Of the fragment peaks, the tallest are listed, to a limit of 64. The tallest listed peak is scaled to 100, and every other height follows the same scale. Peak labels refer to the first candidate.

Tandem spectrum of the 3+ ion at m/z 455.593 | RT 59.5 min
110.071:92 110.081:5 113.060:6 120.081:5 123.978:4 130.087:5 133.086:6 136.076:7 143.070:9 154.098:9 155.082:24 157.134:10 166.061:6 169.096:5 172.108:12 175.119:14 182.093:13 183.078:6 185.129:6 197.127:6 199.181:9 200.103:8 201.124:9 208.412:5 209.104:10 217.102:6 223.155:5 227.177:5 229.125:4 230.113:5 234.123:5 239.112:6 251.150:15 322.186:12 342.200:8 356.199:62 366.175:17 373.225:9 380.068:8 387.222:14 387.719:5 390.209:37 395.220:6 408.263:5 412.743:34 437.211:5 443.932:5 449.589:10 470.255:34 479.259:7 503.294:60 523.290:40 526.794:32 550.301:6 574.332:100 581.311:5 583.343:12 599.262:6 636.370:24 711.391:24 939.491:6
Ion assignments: 175.119 -> y1, 390.209 -> y4, 503.294 -> y5, 574.332 -> y6, 711.391 -> y7, 356.199 -> y7^2, 412.743 -> y8^2, 939.491 -> y9, 470.255 -> y9^2, 526.794 -> y10^2, 583.343 -> y11^2, 200.103 -> b2, 182.093 -> b2-H2O, 183.078 -> b2-NH3, 408.263 -> b4-H2O, 523.290 -> b5-H2O, 636.370 -> b6-H2O, 387.222 -> b7-H2O^2, 172.108 -> a2, 449.589 -> prec-H2O^3, 157.134 -> int. AL-CO, 185.129 -> int. AL, 199.181 -> int. LL-CO, 209.104 -> int. HA, 223.155 -> int. LH-CO, 227.177 -> int. LL, 251.150 -> int. LH, 322.186 -> int. LHA, 342.200 -> int. LLD, 366.175 -> int. DLH, 479.259 -> int. LDLH, 110.071 -> Imm-H
Proposed sequence: QALLDLHALGSAR
Assignment confidence: confident, 99%
Modifications: none | Share of listed intensity explained: 79% | Bond coverage: 9 of 12 | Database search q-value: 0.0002 | Precursor neutral mass: 1363.757 Da | Cleavage: one end was not made by the enzyme | Residues whose order the peaks leave open: Q1-A2, G10-A12

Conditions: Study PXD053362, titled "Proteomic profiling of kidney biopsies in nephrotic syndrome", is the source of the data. This one is from Homo sapiens. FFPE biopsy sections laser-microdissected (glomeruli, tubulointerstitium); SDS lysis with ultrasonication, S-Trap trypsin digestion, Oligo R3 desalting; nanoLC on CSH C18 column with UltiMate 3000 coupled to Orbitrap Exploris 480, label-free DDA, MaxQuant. The sample: material: laser-microdissected kidney biopsy tissue (FFPE); clinical group: idiopathic nephrotic syndrome. Enzymatic digestion was performed using trypsin. The peptide ions were fragmented by HCD; the mass spectrometer was Orbitrap Exploris 480.